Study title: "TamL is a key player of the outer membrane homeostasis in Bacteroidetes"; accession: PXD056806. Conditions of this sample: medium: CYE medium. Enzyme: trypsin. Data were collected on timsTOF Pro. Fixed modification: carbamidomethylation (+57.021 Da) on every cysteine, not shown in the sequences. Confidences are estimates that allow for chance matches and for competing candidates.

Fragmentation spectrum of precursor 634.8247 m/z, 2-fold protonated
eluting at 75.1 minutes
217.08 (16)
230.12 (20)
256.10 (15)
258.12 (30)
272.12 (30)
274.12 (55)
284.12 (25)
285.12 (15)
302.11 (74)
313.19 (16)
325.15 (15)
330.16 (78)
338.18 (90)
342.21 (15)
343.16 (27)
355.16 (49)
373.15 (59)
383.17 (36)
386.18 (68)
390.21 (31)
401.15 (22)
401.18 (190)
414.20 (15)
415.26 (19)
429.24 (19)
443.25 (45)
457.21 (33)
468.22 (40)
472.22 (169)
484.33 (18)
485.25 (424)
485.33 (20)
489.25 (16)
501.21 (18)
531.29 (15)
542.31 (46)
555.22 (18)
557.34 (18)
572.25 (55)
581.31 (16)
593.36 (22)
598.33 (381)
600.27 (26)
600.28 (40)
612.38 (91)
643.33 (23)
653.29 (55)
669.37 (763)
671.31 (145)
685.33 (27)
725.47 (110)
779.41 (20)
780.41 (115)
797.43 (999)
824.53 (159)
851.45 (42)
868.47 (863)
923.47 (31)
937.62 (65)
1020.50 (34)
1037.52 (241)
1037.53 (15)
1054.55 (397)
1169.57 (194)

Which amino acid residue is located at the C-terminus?
The residue is arginine (R).

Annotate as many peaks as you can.
338.18,y2 +YR
485.25,y3 +F
598.33,y4 +I
669.37,y5 +A
797.43,y6 +Q
868.47,y7 +A
1054.55,y8 +W
1169.57,y9 +D
401.18,b3 +VDW
472.22,b4 +A
600.28,b5 +Q
671.31,b6 +A
468.22,y3-NH3
581.31,y4-NH3
780.41,y6-NH3
851.45,y7-NH3
1037.52,y8-NH3
383.17,b3-H2O
258.12,internal-WA
302.11,internal-DW
313.19,internal-QAI
373.15,internal-DWA
386.18,internal-WAQ
501.21,internal-DWAQ

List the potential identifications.
VDWAQAIFYR 0.99
Probable co-eluting peptide: TDLIVIQPLVR, 2+, precursor 633.89. Ions: b2 217.08, y4 484.33, b5 542.31, y5 612.38, y6 725.47, y7 824.53, y8 937.62